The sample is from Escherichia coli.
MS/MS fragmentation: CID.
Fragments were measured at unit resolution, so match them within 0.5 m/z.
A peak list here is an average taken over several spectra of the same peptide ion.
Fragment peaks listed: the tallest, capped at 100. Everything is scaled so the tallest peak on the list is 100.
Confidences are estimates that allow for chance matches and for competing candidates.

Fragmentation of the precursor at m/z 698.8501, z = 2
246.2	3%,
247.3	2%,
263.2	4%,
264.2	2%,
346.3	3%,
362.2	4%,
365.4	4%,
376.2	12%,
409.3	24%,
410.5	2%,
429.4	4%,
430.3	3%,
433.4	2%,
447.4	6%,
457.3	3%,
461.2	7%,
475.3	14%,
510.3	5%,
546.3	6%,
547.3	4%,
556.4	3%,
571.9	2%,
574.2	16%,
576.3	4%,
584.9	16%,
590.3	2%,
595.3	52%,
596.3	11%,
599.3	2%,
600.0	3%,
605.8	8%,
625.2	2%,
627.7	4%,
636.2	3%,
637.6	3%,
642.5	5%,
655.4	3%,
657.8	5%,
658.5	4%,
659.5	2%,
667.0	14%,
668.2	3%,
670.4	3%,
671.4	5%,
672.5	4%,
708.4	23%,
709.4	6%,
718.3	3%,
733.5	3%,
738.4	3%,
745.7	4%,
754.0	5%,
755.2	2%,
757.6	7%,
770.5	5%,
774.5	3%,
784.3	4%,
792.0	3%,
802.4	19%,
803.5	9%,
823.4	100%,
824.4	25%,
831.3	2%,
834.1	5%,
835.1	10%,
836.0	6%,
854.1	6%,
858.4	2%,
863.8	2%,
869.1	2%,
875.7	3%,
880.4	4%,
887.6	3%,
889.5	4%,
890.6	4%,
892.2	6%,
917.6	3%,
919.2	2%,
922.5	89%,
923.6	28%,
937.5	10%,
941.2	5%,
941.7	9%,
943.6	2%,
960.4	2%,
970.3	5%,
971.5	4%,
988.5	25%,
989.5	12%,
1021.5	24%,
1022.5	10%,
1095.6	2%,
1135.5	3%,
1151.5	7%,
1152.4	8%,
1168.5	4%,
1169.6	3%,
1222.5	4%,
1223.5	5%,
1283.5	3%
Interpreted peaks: 246.2 [y2]; 409.3 [y3]; 595.3 [y4]; 708.4 [y5]; 823.4 [y6]; 922.5 [y7]; 1021.5 [y8]; 1168.5 [y9]; 584.9 [y9^2+]; 376.2 [b3]; 475.3 [b4]; 574.2 [b5]; 802.4 [b7]; 988.5 [b8]; 1222.5 [b10]; 457.3 [b4-H2O]; 671.4 [b6-H2O]; 784.3 [b7-H2O]; 596.3 [y4 iso1]; 709.4 [y5 iso1]; 803.5 [b7 iso1]; 824.4 [y6 iso1]; 923.6 [y7 iso1]; 989.5 [b8 iso1]; 1022.5 [y8 iso1]; 1169.6 [y9 iso1]
Proposed peptides:
1) IDM[Oxidation]VVDLWYAR 99%
Mods: oxidation on M3 | Elemental formula: C64H97N15O18S | Calculated monoisotopic mass: 1395.6857 Da | Explained intensity: 64% | Protein match: Hexitol phosphatase B (hxpB, P77247) | Residues: 54-64 | Organism: Escherichia coli | Order not fixed by the main ion series: I1-D2